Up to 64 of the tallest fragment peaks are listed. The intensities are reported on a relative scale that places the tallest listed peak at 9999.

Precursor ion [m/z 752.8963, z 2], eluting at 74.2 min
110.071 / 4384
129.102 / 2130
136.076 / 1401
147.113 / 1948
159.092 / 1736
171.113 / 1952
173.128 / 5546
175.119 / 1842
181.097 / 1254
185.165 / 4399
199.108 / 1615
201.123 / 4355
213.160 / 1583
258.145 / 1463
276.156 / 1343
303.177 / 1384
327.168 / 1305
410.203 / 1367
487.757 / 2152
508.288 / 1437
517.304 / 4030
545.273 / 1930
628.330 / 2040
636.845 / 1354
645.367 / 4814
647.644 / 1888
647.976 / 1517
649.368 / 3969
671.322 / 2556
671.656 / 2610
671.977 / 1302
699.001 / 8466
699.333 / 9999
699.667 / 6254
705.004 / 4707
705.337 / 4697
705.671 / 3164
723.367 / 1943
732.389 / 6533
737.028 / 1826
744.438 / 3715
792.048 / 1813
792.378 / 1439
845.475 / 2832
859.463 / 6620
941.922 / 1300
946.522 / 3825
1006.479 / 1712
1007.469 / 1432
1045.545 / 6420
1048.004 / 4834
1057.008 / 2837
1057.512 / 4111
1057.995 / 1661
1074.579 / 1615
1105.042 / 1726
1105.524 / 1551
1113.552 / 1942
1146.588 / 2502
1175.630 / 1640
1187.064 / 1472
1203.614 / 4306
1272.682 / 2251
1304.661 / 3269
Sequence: SLTGTWDVQTLQR
ID confidence: 0.99
Precursor mass error: +6.6 ppm
Explained intensity: 27%
Bonds covered: 10 of 12
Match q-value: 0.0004
Ions assigned:
110.071 / 4384 = none
129.102 / 2130 = none
136.076 / 1401 = none
147.113 / 1948 = none
159.092 / 1736 = imm. W
171.113 / 1952 = none
173.128 / 5546 = a2
175.119 / 1842 = y1
181.097 / 1254 = none
185.165 / 4399 = none
199.108 / 1615 = none
201.123 / 4355 = b2
213.160 / 1583 = none
258.145 / 1463 = none
276.156 / 1343 = none
303.177 / 1384 = y2
327.168 / 1305 = none
410.203 / 1367 = none
487.757 / 2152 = none
508.288 / 1437 = none
517.304 / 4030 = y4
545.273 / 1930 = none
628.330 / 2040 = none
636.845 / 1354 = none
645.367 / 4814 = y5
647.644 / 1888 = none
647.976 / 1517 = none
649.368 / 3969 = none
671.322 / 2556 = none
671.656 / 2610 = none
671.977 / 1302 = none
699.001 / 8466 = none
699.333 / 9999 = none
699.667 / 6254 = none
705.004 / 4707 = none
705.337 / 4697 = none
705.671 / 3164 = none
723.367 / 1943 = none
732.389 / 6533 = none
737.028 / 1826 = none
744.438 / 3715 = y6
792.048 / 1813 = none
792.378 / 1439 = none
845.475 / 2832 = none
859.463 / 6620 = y7
941.922 / 1300 = none
946.522 / 3825 = none
1006.479 / 1712 = none
1007.469 / 1432 = none
1045.545 / 6420 = y8
1048.004 / 4834 = none
1057.008 / 2837 = none
1057.512 / 4111 = none
1057.995 / 1661 = none
1074.579 / 1615 = none
1105.042 / 1726 = none
1105.524 / 1551 = none
1113.552 / 1942 = none
1146.588 / 2502 = y9
1175.630 / 1640 = none
1187.064 / 1472 = none
1203.614 / 4306 = y10
1272.682 / 2251 = none
1304.661 / 3269 = y11

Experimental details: Species: Rattus norvegicus. Liver powder solubilised in 1% SDS, reduced with TCEP, alkylated with MMTS, SP4 cleanup, Lys-C/trypsin digestion, C18 desalting; 50 cm C18 nanoLC, 120 min gradient, Orbitrap Exploris 480 DDA with FAIMS (-40/-60 V). Sample conditions: strain: BXH6 recombinant inbred; material: liver; genotype: wild type. Cleaved with trypsin. Tandem mass spectra were obtained on Orbitrap Exploris 480 by means of HCD fragmentation.